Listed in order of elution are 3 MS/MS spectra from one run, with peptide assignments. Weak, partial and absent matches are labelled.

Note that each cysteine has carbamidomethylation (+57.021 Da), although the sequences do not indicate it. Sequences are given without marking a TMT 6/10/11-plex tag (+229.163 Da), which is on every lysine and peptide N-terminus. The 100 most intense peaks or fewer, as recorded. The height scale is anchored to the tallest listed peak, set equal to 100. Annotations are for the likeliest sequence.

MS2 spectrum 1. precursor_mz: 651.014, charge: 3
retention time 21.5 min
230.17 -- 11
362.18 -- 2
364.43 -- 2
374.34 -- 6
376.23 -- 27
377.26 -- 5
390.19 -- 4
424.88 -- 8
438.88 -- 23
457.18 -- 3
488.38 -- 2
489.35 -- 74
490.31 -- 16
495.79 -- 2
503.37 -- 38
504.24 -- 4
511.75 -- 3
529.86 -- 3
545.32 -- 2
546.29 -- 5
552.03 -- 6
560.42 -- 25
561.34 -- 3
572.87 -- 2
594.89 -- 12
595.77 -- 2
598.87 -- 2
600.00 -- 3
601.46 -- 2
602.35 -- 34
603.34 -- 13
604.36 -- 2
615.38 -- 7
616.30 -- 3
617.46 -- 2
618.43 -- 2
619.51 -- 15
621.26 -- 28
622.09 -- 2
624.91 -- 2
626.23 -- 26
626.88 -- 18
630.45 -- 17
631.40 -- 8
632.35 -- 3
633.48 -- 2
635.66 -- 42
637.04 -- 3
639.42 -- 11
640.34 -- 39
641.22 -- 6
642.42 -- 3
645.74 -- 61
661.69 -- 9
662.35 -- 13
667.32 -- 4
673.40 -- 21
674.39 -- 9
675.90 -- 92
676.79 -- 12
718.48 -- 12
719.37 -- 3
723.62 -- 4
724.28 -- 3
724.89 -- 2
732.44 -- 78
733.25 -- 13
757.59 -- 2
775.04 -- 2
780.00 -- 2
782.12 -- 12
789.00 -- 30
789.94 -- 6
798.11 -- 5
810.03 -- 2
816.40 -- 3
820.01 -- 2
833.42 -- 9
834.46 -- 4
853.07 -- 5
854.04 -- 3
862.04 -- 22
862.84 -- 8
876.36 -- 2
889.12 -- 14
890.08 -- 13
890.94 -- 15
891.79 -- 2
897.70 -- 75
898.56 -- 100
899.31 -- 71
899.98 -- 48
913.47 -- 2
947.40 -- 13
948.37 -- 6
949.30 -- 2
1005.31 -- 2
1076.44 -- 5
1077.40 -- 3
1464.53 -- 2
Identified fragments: -
Rank 1: unknown

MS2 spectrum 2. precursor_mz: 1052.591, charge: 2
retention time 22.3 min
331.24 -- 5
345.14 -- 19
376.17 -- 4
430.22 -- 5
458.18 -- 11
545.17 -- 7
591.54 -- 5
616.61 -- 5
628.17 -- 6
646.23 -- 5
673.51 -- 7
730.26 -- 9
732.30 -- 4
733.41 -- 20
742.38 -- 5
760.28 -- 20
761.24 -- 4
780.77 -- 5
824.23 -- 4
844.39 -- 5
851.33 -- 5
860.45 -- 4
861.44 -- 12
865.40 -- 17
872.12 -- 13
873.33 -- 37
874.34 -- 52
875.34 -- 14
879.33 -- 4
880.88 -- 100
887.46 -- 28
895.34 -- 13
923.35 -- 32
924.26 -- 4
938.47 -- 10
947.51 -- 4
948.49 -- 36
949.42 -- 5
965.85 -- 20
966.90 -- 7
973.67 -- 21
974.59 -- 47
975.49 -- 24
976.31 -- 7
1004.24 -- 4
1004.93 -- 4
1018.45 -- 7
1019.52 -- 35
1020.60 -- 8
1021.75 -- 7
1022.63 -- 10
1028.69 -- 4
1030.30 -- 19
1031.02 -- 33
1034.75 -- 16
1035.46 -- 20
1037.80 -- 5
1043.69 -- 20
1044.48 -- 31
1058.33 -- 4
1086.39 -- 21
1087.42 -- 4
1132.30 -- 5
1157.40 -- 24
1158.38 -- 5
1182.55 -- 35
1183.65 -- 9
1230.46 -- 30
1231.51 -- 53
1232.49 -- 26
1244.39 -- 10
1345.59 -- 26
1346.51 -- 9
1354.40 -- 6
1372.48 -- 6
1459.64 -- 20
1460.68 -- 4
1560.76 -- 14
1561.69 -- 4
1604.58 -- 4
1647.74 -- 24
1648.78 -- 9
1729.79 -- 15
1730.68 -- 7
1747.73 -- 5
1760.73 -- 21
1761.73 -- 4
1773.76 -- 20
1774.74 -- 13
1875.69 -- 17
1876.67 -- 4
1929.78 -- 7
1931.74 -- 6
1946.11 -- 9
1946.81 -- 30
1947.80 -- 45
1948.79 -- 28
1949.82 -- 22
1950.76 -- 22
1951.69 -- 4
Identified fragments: -
Rank 1: no reliable match

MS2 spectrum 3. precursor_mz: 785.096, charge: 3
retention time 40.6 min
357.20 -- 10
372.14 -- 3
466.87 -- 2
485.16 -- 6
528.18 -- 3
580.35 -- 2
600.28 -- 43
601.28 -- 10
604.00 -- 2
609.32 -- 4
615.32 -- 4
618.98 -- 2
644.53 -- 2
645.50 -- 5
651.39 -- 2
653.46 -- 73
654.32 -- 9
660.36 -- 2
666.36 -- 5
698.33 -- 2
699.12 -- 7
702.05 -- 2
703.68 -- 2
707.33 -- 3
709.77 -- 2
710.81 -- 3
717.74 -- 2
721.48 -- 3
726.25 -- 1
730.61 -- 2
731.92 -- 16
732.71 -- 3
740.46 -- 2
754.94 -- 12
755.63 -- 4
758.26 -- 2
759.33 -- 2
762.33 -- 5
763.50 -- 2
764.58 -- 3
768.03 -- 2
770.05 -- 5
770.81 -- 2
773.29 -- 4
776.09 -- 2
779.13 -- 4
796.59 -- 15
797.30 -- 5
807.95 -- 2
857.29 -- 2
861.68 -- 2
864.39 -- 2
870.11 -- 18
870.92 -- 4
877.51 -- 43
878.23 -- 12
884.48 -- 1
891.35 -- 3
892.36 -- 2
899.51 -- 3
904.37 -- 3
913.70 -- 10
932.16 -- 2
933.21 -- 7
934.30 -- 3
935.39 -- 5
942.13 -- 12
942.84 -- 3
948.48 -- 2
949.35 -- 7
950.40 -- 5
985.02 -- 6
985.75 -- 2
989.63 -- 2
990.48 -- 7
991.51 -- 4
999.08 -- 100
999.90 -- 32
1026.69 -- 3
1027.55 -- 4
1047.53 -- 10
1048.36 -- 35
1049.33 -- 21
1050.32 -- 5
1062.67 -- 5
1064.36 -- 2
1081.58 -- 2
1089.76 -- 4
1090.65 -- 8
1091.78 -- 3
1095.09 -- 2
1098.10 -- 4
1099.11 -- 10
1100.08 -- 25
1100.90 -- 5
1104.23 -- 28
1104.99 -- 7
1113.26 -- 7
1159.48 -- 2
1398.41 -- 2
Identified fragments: -
Rank 1: none found

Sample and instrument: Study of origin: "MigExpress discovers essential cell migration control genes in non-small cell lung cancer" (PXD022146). The specimen is from Homo sapiens. Urea lysis, in-solution tryptic digestion, SepPAK cleanup, TMT10plex labelling, trimodal mixed-mode fractionation into 32 fractions; DDA multi-notch MS3 on Orbitrap Fusion Lumos, 1 h gradient per fraction. Experimental condition: material: cultured cells (cell lysate); medium: RPMI with 10% FBS. The protein sample was treated with trypsin for digestion. Instrument: Orbitrap Fusion Lumos, CID. Fragment masses are of low resolution, good to about 0.5 m/z.